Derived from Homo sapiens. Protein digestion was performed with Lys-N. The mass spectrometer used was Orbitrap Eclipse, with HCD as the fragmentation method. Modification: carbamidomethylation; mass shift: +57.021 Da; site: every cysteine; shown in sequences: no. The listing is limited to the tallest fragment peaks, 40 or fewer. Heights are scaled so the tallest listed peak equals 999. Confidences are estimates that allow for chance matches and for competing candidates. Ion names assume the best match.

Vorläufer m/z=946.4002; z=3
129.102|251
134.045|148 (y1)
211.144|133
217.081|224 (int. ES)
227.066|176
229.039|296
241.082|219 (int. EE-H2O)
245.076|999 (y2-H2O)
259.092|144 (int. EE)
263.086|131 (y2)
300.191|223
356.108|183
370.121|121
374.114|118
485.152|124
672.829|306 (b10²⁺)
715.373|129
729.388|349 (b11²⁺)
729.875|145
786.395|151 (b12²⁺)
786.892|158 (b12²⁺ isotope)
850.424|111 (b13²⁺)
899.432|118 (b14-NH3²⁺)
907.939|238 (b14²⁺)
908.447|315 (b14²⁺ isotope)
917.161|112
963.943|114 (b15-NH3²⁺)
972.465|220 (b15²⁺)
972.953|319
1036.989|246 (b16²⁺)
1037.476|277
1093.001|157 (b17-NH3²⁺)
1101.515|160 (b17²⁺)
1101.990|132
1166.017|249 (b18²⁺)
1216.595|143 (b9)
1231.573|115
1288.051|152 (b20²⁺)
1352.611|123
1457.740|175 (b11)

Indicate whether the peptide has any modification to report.
No, nothing to report.

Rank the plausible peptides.
KESYELRYFQINQDEEEEEDED (confidence 99%)

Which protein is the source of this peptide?
Large ribosomal subunit protein eL22 (RPL22, P35268), residues 107 to 128.